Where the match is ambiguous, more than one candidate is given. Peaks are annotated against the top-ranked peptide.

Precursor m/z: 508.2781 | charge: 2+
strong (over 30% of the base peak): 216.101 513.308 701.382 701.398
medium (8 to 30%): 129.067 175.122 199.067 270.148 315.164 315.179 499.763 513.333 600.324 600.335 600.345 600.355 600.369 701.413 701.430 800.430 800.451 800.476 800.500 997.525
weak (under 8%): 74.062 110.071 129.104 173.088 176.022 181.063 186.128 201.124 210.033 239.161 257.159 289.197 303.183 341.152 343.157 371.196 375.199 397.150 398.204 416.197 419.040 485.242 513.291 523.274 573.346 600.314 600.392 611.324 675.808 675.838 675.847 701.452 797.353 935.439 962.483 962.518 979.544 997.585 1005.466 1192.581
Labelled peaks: 175.122 y1; 303.183 y3; 513.308 y5; 257.159 y5++; 600.345 y6; 701.398 y7; 800.451 y8; 216.101 b2; 315.164 b3; 398.204 b4-H2O; 485.242 b5-H2O; 499.763 precursor-NH3++
Leading candidate: TNVTSPLAGR
How sure: confident
Modifications: none; Elemental formula: C42H74N14O15; Share of listed intensity explained: 38%; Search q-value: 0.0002; Order not shown by the fragments: T1-N2, P6-L7, A8-G9

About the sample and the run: Species sampled: Streptomyces globisporus. Experimental condition: material: mycelium; setting: rhizosphere isolate of wild medicinal plants; medium: ISP-4 broth; time: 3 days growth; extract: intracellular proteins, tryptic digest. The digesting enzyme was trypsin. Acquired on TripleTOF 5600.